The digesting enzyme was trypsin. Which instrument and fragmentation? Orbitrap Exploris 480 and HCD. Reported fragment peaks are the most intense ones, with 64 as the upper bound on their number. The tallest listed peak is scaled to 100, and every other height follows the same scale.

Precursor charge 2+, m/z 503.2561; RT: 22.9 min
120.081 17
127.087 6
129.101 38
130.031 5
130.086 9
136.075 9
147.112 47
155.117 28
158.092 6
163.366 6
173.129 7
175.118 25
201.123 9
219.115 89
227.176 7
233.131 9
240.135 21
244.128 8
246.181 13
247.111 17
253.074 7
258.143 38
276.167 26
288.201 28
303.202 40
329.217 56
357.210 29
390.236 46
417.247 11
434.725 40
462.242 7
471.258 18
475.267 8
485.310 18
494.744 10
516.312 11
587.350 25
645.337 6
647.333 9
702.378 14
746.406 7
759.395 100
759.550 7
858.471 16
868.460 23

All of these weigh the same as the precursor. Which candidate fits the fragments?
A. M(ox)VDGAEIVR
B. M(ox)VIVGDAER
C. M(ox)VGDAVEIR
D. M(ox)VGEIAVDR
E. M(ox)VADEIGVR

Option C: M(ox)VGDAVEIR.

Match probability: 0.99
Peak assignments:
158.09 y1-NH3
175.12 y1
219.12 a2
240.14 b3-CH4SO
247.11 b2
288.20 y2
417.25 y3
471.26 parent-CH4SO^2
494.74 parent-NH3^2
516.31 y4
587.35 y5
702.38 y6
759.40 y7
858.47 y8